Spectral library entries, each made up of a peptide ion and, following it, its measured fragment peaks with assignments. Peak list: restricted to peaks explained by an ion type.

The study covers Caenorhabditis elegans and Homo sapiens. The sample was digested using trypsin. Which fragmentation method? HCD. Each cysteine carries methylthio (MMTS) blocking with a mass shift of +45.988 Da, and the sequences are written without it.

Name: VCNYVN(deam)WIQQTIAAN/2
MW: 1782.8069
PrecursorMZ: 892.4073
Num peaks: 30
133.061 100 y1
136.076 30 imm. Y
159.092 15 imm. W
187.071 26 y2-NH3
204.098 34 y2
221.078 14 a2
249.073 14 b2
256.166 3 internal-IAA
257.125 13 y3-H2O
275.135 13 y3
286.176 9 internal-TIA
340.163 17 internal-QQT-H2O
358.172 3 internal-QQT
363.115 43 b3
370.208 7 y4-H2O
377.182 11 internal-NYV
401.181 3 internal-VN(deam)W
415.197 9 internal-N(deam)WI
427.110 23 internal-CNY
471.256 6 y5-H2O
498.184 26 a4
509.152 4 b4-NH3
526.179 32 b4
543.256 7 internal-N(deam)WIQ
597.255 6 a5
608.221 6 b5-NH3
625.247 14 b5
909.326 11 b7-NH3
926.352 10 b7
1039.435 10 b8
Match probability: 0.95

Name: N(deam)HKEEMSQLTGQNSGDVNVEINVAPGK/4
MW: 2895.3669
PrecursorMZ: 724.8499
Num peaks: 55
110.071 5 imm. H
129.102 12 y1-H2O
130.086 7 y1-NH3
141.102 3 internal-AP-CO
143.118 4 internal-VA-CO
147.113 11 y1
169.097 5 internal-AP
171.113 2 internal-VA
186.087 3 internal-GQ
186.123 17 y2-H2O
187.107 6 y2-NH3
197.128 4 internal-LT-H2O
198.087 2 internal-SQ-H2O
201.123 7 internal-VE-CO
202.083 2 internal-NS
204.134 15 y2
214.118 13 internal-VN
215.138 6 internal-LT
216.097 8 internal-SQ
225.098 8 a2
226.118 3 internal-APG
228.134 8 internal-IN
229.118 6 internal-VE
260.086 4 internal-SGD
283.176 6 y3-H2O
285.155 2 internal-NVA
301.187 100 y3
327.202 3 internal-INV
339.165 3 internal-EIN-H2O
343.160 3 internal-NVE
357.174 2 internal-EIN
372.223 33 y4
374.130 6 internal-NSGD
401.177 2 internal-TGQN
456.248 2 internal-NVEI
471.292 7 y5
585.334 15 y6
600.271 3 b10²⁺
692.809 5 b12²⁺
698.419 18 y7
770.312 5 b6
827.461 25 y8
857.348 2 b7
870.864 7 b16-NH3²⁺
879.372 5 b16²⁺
926.525 7 y9
928.904 3 b17²⁺
977.421 2 b18-NH3²⁺
985.402 6 b8
985.928 2 b18²⁺
1040.573 9 y10
1081.468 2 b9-NH3
1098.483 8 b9
1199.536 2 b10
1384.605 2 b12
Match probability: 0.95

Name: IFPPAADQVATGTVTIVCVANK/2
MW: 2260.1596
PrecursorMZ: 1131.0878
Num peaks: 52
120.081 10 imm. F
129.102 14 y1-H2O
147.113 7 y1
169.097 2 internal-PA
195.113 5 internal-PP
201.123 2 internal-TV
233.165 20 a2
240.134 2 internal-PAA
243.145 2 b2-H2O
244.129 5 y2-NH3
249.072 5 internal-VC
261.157 39 b2
266.150 19 internal-PPA
315.166 2 y3-NH3
320.110 2 internal-CVA
332.193 28 y3
337.187 20 internal-PPAA
348.142 2 internal-VCV
355.160 7 internal-PAAD
431.261 13 y4
452.214 37 internal-PPAAD
455.264 2 b4
463.203 2 internal-TIVC
483.221 2 internal-PAADQ
563.236 2 y5-NH3
569.346 2 a6
580.260 34 y5
582.288 2 internal-PAADQV
597.342 2 b6
652.846 29 y13-H2O²⁺
661.851 3 y13²⁺
679.334 41 y6
711.386 8 y14²⁺
792.413 7 y7
840.424 2 b8
893.459 11 y8
939.493 2 b9
992.004 4 y20-H2O²⁺
1001.010 100 y20²⁺
1093.572 5 y10
1150.594 16 y11
1251.643 13 y12
1304.679 7 y13-H2O
1322.683 34 y13
1421.755 18 y14
1532.789 3 y15-NH3
1549.807 9 y15
1664.835 9 y16
1735.864 4 y17
1806.912 2 y18
1903.973 10 y19
2001.031 2 b20
Match probability: 0.99

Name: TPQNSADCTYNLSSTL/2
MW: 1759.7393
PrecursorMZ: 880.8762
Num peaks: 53
132.102 14 y1
136.076 100 imm. Y
161.092 11 internal-ST-CO
171.076 10 internal-ST-H2O
171.113 8 a2
173.129 3 internal-LS-CO
183.113 4 internal-LS-H2O
189.087 20 internal-ST
199.107 5 b2
200.139 13 internal-NL-CO
201.123 5 internal-LS
215.139 26 y2-H2O
226.119 13 internal-PQ
228.134 16 internal-NL
233.149 41 y2
237.123 4 internal-TY-CO
243.109 2 internal-QN
265.117 2 internal-TY
278.113 30 internal-YN
297.155 5 internal-NLS-H2O
302.171 9 y3-H2O
309.155 2 b3-H2O
315.165 7 internal-NLS
320.181 5 y3
327.165 2 b3
340.161 11 internal-PQN
379.161 8 internal-TYN
389.203 3 y4-H2O
427.193 6 internal-PQNS
441.209 12 b4
498.231 5 internal-PQNSA
510.229 3 b5-H2O
520.298 2 y5
528.241 7 b5
581.267 7 b6-H2O
599.276 5 b6
613.256 15 internal-PQNSAD
696.291 2 b7-H2O
697.279 2 b7-NH3
714.303 20 b7
845.290 7 b8-H2O
846.282 6 b8-NH3
863.300 13 b8
946.337 40 b9-H2O
964.349 34 b9
1099.410 4 a10
1109.402 10 b10-H2O
1127.410 17 b10
1213.465 3 a11
1223.447 10 b11-H2O
1224.436 11 b11-NH3
1241.454 34 b11
1354.529 4 b12
Match probability: 0.98